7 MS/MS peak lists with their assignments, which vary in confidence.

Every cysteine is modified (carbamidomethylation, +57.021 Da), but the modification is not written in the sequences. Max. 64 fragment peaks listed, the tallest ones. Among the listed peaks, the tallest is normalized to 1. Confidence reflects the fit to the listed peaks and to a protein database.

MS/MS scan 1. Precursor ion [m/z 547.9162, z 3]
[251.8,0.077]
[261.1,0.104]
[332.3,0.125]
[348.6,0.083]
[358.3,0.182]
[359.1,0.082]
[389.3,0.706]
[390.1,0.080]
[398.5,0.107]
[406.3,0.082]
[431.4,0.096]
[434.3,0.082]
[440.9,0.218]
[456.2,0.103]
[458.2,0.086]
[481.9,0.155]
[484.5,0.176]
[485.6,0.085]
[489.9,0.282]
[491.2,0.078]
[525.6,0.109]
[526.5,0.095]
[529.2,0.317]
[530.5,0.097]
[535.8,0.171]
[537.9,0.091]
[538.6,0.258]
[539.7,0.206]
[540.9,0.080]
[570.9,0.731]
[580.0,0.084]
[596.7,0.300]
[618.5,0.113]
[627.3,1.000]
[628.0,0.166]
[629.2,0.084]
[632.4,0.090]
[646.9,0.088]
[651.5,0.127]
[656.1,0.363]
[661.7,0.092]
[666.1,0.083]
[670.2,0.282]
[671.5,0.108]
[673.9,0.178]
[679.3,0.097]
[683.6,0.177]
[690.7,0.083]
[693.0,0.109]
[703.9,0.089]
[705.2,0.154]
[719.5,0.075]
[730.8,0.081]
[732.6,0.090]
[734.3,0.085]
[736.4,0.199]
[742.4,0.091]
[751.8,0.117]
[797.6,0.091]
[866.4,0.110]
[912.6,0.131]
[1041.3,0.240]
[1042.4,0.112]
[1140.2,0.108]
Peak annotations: 251.8: y(5)^2, 332.3: y(3), 389.3: y(4), 390.1: y(4) isotope, 570.9: b(11)^2, 618.5: b(12)-18^2, 627.3: b(12)^2, 656.1: b(13)^2, 736.4: y(14)^2, 1041.3: b(10), 1042.4: b(10) isotope
Sequences that fit:
- AVTSDT[+79.9663]DAAEVIGNAK	likely
- AVTS[+79.9663]DTDAAEVIGNAK	unlikely
- AVT[+79.9663]SDTDAAEVIGNAK	unlikely

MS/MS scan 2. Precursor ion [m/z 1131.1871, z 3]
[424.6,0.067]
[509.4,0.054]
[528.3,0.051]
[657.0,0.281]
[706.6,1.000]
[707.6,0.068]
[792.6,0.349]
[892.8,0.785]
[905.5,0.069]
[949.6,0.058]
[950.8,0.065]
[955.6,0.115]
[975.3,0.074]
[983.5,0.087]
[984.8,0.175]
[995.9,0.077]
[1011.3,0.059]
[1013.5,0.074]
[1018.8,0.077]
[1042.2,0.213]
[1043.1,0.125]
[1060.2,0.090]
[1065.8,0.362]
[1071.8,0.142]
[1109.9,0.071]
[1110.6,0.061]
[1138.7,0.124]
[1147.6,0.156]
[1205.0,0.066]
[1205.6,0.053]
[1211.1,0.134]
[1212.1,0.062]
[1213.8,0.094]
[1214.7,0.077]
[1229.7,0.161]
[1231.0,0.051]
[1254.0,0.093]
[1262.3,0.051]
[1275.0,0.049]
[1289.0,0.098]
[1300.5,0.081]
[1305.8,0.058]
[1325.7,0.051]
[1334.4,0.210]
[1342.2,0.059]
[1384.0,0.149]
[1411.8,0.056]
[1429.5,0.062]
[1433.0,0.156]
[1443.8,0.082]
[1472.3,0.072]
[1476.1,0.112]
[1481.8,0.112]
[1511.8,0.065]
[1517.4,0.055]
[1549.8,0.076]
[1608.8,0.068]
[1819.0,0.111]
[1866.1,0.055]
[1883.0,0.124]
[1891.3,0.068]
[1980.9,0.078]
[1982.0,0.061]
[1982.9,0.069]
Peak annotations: 509.4: y(10)^2, 528.3: b(5), 657.0: y(13)^2, 706.6: y(14)^2, 792.6: y(16)^2, 892.8: y(18)^2, 983.5: b(10)-18, 984.8: y(20)-98^2, 1060.2: y(31)-18^3 or y(31)-17^3, 1065.8: y(31)^3 or y(32)-98^3, 1138.7: b(22)^2, 1147.6: y(23)-98^2, 1229.7: b(12), 1254.0: y(24)^2, 1262.3: y(25)-98^2, 1305.8: y(26)-98^2, 1334.4: y(27)-98^2, 1342.2: b(26)-18^2, 1384.0: y(28)-98^2, 1411.8: y(14), 1433.0: y(28)^2, 1476.1: y(30)-98^2, 1608.8: b(15), 1980.9: b(19), 1982.0: b(19) isotope
Sequences that fit:
- VPM[+15.9949]SPVGSDDEVPS[+79.9663]DAEGDVPVVGIRPSGGAFR	likely
- VPM[+15.9949]SPVGS[+79.9663]DDEVPSDAEGDVPVVGIRPSGGAFR	unlikely
- VPM[+15.9949]S[+79.9663]PVGSDDEVPSDAEGDVPVVGIRPSGGAFR	unlikely

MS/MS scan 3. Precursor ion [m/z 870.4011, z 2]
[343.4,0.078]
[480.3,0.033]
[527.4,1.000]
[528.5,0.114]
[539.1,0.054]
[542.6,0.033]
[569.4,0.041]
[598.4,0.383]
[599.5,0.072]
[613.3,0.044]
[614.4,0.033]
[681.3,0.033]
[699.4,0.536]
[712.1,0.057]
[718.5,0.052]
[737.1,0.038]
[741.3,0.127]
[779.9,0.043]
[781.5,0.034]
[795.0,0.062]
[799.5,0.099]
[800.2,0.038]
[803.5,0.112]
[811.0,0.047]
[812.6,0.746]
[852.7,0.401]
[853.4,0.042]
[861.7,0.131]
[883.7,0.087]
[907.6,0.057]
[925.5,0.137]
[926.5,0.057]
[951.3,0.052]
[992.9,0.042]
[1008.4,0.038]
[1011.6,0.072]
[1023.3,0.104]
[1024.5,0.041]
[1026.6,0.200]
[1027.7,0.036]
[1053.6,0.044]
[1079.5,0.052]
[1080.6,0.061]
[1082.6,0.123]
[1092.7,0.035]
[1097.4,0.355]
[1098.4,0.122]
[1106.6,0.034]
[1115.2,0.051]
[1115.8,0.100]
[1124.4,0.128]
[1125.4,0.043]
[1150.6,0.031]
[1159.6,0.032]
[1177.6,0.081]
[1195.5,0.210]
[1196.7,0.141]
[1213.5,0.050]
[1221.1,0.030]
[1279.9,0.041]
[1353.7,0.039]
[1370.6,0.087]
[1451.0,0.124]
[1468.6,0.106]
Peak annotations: 343.4: y(3), 527.4: y(5), 528.5: y(5) isotope, 539.1: b(6)-18, 598.4: y(6), 599.5: y(6) isotope, 681.3: y(7)-18, 699.4: y(7), 779.9: y(18)^2, 812.6: y(8), 861.7: parent-18^2, 883.7: y(9), 1011.6: y(11), 1082.6: y(12), 1195.5: b(14)-18, 1196.7: b(14)-18 isotope, 1213.5: b(14), 1370.6: b(17)-98, 1468.6: b(17)
Sequences that fit:
- T[+79.9663]SSSGGTAGAALTAPSAPR	possible
- TS[+79.9663]SSGGTAGAALTAPSAPR	unlikely
- TSS[+79.9663]SGGTAGAALTAPSAPR	unlikely
- TSSS[+79.9663]GGTAGAALTAPSAPR	unlikely

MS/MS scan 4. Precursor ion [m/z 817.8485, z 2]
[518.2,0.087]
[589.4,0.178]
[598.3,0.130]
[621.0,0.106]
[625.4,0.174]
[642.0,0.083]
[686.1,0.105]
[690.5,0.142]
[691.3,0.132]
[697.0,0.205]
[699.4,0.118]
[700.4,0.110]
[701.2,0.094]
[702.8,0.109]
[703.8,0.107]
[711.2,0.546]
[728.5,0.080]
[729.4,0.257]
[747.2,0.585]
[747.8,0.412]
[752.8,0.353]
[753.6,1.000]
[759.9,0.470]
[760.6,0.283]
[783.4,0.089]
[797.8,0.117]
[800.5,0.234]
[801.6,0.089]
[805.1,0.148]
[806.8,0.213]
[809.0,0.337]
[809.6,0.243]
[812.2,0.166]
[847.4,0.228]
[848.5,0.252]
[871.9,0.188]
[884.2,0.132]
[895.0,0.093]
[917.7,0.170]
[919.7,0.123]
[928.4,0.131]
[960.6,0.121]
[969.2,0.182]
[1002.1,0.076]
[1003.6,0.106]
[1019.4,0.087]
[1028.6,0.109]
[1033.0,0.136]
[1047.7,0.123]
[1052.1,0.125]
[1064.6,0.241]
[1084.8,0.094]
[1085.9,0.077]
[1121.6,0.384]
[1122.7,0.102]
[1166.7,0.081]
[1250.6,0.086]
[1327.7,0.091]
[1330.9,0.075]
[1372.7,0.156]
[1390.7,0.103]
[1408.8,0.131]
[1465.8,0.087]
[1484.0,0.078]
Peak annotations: 518.2: y(6), 589.4: y(7), 625.4: y(13)^2, 690.5: y(8), 752.8: y(15)^2, 800.5: y(9)-18 or b(7)-17, 809.0: parent-18^2, 847.4: b(8)-98, 917.7: y(10), 928.4: b(8)-17, 1019.4: b(10)-98, 1064.6: y(11), 1121.6: y(12), 1122.7: y(12) isotope, 1390.7: b(15)-98
Sequences that fit:
- MS[+79.9663]SQGM[+15.9949]VQTAGGSAVK	likely
- MSS[+79.9663]QGM[+15.9949]VQTAGGSAVK	unlikely

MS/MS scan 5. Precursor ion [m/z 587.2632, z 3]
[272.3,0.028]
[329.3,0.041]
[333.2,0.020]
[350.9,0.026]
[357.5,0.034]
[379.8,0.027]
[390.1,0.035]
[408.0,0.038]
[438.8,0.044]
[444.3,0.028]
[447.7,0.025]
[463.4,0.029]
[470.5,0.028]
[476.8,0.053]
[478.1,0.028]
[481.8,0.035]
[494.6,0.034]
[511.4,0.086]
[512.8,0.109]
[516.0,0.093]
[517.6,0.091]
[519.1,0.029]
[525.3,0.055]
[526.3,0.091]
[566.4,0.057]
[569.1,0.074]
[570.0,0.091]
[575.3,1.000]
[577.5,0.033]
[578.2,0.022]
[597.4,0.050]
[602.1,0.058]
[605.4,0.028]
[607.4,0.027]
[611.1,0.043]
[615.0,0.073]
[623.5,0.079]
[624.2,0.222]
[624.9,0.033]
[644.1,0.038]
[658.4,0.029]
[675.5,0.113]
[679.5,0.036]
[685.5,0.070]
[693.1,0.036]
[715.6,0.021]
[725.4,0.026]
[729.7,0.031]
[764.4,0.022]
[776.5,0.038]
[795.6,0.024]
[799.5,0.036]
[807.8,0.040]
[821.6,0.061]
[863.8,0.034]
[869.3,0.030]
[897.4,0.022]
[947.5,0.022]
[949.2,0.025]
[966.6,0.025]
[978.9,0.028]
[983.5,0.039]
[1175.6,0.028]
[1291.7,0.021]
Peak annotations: 575.3: y(12)^2, 675.5: y(7), 764.4: b(8)-18, 776.5: y(8), 799.5: b(9)-98, 897.4: b(9)
Sequences that fit:
- STAS[+79.9663]IAGNDSTGDLAATK	possible
- S[+79.9663]TASIAGNDSTGDLAATK	unlikely
- ST[+79.9663]ASIAGNDSTGDLAATK	unlikely

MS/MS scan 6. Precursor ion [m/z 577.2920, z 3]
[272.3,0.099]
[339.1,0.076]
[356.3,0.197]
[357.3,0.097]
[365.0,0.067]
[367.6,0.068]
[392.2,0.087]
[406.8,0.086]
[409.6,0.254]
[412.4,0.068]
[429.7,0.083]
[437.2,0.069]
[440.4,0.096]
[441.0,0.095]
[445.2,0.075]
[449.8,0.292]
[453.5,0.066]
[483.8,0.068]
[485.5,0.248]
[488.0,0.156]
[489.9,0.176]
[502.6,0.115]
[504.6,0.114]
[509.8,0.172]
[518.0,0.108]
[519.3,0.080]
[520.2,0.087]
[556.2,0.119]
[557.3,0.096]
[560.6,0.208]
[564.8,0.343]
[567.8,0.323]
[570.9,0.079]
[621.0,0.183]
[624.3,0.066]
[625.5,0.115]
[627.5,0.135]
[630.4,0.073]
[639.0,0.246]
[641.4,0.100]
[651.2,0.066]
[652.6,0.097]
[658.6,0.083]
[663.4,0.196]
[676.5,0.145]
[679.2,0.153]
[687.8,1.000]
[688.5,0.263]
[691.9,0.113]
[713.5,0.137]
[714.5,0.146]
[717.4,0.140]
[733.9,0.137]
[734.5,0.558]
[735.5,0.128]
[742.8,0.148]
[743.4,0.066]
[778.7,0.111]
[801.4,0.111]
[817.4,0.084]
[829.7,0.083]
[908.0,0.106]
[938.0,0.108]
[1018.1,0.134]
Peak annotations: 339.1: b(4)-17, 356.3: b(4), 412.4: y(4)-18, 453.5: b(5), 485.5: y(11)-98^2, 630.4: y(13)-18^2, 651.2: b(14)^2, 663.4: b(7), 687.8: y(14)^2, 714.5: y(8)-98 or y(15)-18^2, 717.4: b(8)-17, 734.5: b(8), 735.5: b(8) isotope, 778.7: b(17)^2, 801.4: y(9)-98
Sequences that fit:
- VNAAPPLAPSGS[+79.9663]TGALAR	possible
- VNAAPPLAPSGST[+79.9663]GALAR	unlikely

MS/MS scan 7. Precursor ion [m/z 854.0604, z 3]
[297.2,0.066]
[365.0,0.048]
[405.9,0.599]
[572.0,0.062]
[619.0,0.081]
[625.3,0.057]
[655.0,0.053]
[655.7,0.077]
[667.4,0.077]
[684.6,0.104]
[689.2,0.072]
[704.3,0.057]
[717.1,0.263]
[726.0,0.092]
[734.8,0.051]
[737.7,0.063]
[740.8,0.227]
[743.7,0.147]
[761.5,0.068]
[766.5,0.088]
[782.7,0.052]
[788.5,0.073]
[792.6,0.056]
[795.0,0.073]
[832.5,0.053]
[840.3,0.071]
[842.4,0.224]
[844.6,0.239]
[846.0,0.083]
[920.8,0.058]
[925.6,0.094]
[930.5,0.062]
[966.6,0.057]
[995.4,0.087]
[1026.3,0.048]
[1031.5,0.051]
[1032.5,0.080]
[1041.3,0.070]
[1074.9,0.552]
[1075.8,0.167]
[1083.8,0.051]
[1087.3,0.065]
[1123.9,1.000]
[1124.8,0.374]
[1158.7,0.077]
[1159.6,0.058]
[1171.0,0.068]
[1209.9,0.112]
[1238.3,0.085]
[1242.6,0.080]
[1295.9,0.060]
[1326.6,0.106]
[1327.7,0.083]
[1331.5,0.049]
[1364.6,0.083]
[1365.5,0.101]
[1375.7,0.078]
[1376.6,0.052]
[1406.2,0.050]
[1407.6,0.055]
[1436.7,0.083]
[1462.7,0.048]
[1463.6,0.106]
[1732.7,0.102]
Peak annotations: 297.2: b(4)-18, 405.9: y(7)^2, 625.3: b(8)-98, 684.6: y(12)^2, 689.2: b(15)^2, 717.1: y(20)^3 or y(21)-98^3, 743.7: y(21)-18^3 or y(21)-17^3, 846.0: y(16)-18^2, 925.6: y(8), 995.4: a(11), 1026.3: y(20)-98^2, 1031.5: y(19)^2, 1074.9: y(20)^2, 1123.9: y(21)^2, 1209.9: y(23)^2, 1732.7: b(18)-18
Sequences that fit:
- AATAPSGS[+79.9663]ENGAVAIEEDPRPTSPR	possible
- AATAPSGSENGAVAIEEDPRPTS[+79.9663]PR	unlikely
- AATAPS[+79.9663]GSENGAVAIEEDPRPTSPR	unlikely
- AATAPSGSENGAVAIEEDPRPT[+79.9663]SPR	unlikely

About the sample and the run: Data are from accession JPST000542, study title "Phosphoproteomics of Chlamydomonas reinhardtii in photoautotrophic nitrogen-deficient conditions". The study asks which phosphorylation events depend on the kinase TAR1 in Chlamydomonas reinhardtii under photoautotrophic nitrogen-deficient conditions with air containing 5% CO2. Wild type, the tar1-1 mutant and a third line (C1, probably a complemented line) were sampled at 0, 0.5 and 6 h, with four replicates each, for phosphoproteomics. The protein sample was treated with trypsin for digestion. The spectra were recorded on LTQ Orbitrap. The fragment scans are low resolution (about ±0.5 m/z).